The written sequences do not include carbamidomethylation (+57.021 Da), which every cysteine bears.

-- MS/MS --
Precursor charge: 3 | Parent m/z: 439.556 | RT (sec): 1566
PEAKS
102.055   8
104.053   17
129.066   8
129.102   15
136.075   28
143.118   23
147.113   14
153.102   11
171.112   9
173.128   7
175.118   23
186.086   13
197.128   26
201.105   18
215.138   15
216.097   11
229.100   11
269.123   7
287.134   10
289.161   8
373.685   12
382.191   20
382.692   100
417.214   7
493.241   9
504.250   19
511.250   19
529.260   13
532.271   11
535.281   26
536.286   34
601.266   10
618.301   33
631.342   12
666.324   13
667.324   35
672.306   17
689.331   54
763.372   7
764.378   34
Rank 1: EIANTVANSQNR (99%)
Monoisotopic mass: 1315.6480 Da
Matched intensity: 28%
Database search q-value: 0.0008
Precursor neutral mass: 1315.646 Da
Residues whose order the peaks leave open: E1-T5, A7-N8, S9-Q10
Fragment annotation: 175.118 (y_1); 289.161 (y_2); 504.250 (y_4); 689.331 (y_6); 529.260 (b_5); 601.266 (y_5-NH3); 672.306 (y_6-NH3); 493.241 (y_9-H2O(2+)); 511.250 (b_5-H2O); 102.055 (a_1); 215.138 (a_2); 269.123 (internal ANT-H2O); 287.134 (internal ANT)

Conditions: The sample originates from Marchantia polymorpha. Recorded for this sample: run type: fraction series; material: thallus with rhizoids; pooled conditions: Tak-1, Tak-2, Mpfer-1, Mpmri-1; extract: strong cation exchange fractionation; fraction: SCX fraction 5. Digested with trypsin. How were the spectra acquired? On Q Exactive Plus, using HCD.